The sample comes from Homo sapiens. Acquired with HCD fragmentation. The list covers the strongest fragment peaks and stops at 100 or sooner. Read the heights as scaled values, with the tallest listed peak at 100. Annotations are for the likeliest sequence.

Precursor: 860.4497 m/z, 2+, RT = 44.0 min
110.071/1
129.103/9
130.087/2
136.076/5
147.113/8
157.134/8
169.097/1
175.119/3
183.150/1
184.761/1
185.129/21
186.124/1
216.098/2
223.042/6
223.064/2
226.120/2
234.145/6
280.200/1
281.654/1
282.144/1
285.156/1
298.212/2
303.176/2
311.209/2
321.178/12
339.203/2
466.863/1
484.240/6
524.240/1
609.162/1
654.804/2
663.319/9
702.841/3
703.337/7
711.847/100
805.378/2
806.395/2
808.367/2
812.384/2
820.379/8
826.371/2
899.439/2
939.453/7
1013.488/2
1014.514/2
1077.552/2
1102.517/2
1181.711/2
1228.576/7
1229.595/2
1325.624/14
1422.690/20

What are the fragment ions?
147.113 = y_1, 234.145 = y_2, 321.178 = y_3, 484.240 = y_4, 899.439 = y_8, 1013.488 = y_9, 1228.576 = y_11, 1325.624 = y_12, 663.319 = y_12++, 1422.690 = y_13, 711.847 = y_13++, 185.129 = b_2, 298.212 = b_3, 129.103 = y_1-H2O, 130.087 = y_1-NH3, 654.804 = y_12-NH3++, 702.841 = y_13-H2O++, 703.337 = y_13-NH3++, 280.200 = b_3-H2O, 157.134 = a_2, 216.098 = int(SQ), 282.144 = int(PPS), 136.076 = imm Y

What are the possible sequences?
ALLPPSQNSNTLYSSK, probability 99%

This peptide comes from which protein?
Aldehyde oxidase (AOX1, Q06278), residues 1251 to 1266.

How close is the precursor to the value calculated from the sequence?
The calculated m/z equals 860.4492; accordingly, the error equals +0.5 ppm.

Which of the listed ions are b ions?
b2 and b3.

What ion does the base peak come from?
m/z 711.847 is y_13++: the last 13 residues (PPSQNSNTLYSSK), charge 2+.